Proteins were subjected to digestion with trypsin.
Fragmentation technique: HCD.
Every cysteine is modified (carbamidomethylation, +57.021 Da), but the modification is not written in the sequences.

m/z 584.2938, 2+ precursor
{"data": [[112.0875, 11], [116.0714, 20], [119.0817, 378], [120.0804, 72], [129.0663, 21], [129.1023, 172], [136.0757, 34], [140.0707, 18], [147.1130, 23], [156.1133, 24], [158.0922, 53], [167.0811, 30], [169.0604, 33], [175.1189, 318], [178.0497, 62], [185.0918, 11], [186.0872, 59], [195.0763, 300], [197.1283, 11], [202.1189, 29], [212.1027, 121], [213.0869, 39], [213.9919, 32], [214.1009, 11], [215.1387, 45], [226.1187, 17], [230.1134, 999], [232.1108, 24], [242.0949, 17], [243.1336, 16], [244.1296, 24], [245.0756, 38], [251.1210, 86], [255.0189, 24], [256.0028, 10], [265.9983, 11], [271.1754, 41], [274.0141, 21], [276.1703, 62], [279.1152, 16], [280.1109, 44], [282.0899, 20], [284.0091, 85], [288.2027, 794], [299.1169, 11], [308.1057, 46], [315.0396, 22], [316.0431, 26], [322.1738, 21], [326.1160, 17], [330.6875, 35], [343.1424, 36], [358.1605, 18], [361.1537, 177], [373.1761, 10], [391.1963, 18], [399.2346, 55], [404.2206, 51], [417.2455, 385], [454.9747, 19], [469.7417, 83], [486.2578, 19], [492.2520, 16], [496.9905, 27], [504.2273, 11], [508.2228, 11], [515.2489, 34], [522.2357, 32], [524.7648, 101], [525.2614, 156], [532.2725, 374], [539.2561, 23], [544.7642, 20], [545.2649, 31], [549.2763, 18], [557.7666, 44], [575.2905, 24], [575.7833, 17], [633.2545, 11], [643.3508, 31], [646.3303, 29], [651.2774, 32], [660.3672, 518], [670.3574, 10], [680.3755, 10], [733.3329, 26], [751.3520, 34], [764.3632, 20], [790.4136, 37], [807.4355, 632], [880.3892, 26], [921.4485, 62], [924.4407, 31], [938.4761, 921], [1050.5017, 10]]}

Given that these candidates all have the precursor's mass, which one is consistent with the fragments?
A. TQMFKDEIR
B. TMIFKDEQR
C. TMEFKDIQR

A = TQMFKDEIR.

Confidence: 0.99
Interpreted peaks: 112.0875 = R-NH3 immonium; 120.0804 = F immonium; 158.0922 = y1-NH3; 175.1189 = y1; 202.1189 = a2; 212.1027 = b2-H2O; 213.0869 = b2-NH3; 215.1387 = int. EI-CO; 230.1134 = b2; 243.1336 = int. EI; 244.1296 = int. KD; 245.0756 = int. DE; 251.1210 = int. MF-CO; 271.1754 = y2-NH3; 276.1703 = int. FK; 279.1152 = int. MF; 288.2027 = y2; 322.1738 = y5-NH3++; 330.6875 = y5++; 343.1424 = b3-H2O; 358.1605 = int. DEI; 361.1537 = b3; 391.1963 = int. FKD; 399.2346 = y3-H2O; 404.2206 = y6++; 417.2455 = y3; 469.7417 = y7++; 486.2578 = int. KDEI; 508.2228 = b4; 515.2489 = y4-NH3; 522.2357 = int. MFKD; 524.7648 = y8-H2O++; 525.2614 = y8-NH3++; 532.2725 = y4; 575.2905 = p-H2O++; 575.7833 = p-NH3++; 660.3672 = y5; 733.3329 = b6-H2O; 790.4136 = y6-NH3; 807.4355 = y6; 880.3892 = b7; 921.4485 = y7-NH3; 938.4761 = y7